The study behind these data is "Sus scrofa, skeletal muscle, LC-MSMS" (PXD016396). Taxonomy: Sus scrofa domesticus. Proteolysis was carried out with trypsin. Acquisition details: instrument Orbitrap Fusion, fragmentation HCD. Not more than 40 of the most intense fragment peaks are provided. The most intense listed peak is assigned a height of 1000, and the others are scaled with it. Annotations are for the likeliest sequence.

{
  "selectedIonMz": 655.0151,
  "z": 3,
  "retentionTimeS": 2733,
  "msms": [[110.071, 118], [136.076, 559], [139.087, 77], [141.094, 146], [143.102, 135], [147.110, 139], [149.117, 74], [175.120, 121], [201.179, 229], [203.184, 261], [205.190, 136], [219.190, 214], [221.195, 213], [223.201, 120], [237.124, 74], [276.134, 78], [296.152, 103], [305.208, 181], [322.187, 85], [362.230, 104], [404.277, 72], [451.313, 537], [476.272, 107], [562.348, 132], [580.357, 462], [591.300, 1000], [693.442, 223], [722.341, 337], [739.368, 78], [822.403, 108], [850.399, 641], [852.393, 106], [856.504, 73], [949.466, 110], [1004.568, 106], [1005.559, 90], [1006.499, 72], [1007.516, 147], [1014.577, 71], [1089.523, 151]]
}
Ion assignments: 451.313 (y1), 580.357 (y2), 693.442 (y3), 856.504 (y4), 1014.577 (y6), 362.230 (b1), 476.272 (b2), 591.300 (b3), 722.341 (b4), 850.399 (b5), 949.466 (b6), 1006.499 (b7), 562.348 (y2-H2O), 1089.523 (b8-H2O), 822.403 (a5), 136.076 (imm Y)
Rank 1: (itraq8)-GNDMQVGTYIEK(itraq8)
Confidence: 0.99
Mods: an iTRAQ 8-plex tag on the N-terminus and an iTRAQ 8-plex tag on K12
Calculated monoisotopic mass: 1962.0342 Da
Matched intensity: 60%
Bond coverage: 11 of 11
Neutral mass: 1962.023 Da